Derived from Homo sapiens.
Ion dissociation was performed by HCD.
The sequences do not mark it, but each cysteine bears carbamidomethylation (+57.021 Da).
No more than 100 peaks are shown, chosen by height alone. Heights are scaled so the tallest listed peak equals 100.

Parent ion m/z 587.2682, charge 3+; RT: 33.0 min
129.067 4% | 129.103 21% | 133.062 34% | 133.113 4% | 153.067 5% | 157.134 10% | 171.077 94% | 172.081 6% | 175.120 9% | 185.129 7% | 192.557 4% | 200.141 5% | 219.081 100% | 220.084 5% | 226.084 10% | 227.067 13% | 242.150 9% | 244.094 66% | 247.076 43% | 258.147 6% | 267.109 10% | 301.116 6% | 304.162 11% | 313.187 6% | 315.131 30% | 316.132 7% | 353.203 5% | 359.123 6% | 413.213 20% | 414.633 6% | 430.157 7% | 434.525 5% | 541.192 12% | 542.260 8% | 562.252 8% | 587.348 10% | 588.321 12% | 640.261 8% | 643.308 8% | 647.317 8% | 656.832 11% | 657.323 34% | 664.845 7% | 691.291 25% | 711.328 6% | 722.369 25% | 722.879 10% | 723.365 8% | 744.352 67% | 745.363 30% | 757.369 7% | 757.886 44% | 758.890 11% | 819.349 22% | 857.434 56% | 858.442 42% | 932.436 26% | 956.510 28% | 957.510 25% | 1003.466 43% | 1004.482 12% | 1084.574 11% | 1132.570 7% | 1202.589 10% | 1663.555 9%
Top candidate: DMADNEQVLTTEHEK
Match confidence: near certain, 99%
Molecular formula: C71H114N20O30S | Calculated mass: 1758.7730 Da | Precursor error: +5.5 ppm | Share of listed intensity explained: 41% | Backbone bonds with an ion: 8 of 14 | Protein: Probable splicing factor YJU2B (YJU2B, P13994) | Residues: 123-137 | Measured neutral mass: 1758.783 Da
Ions assigned: y(1)-H2O at 129.103 | a(2) at 219.081 | a(2) iso1 at 220.084 | b(2) at 247.076 | y(2)-H2O at 258.147 | internal-ADN at 301.116 | internal-DNE at 359.123 | y(3) at 413.213 | internal-ADNE at 430.157 | y(4) at 542.260 | y(5) at 643.308 | y(6) at 744.352 | y(6) iso1 at 745.363 | y(13) 2+ at 757.369 | y(7) at 857.434 | y(7) iso1 at 858.442 | y(8) at 956.510 | y(8) iso1 at 957.510 | y(9) at 1084.574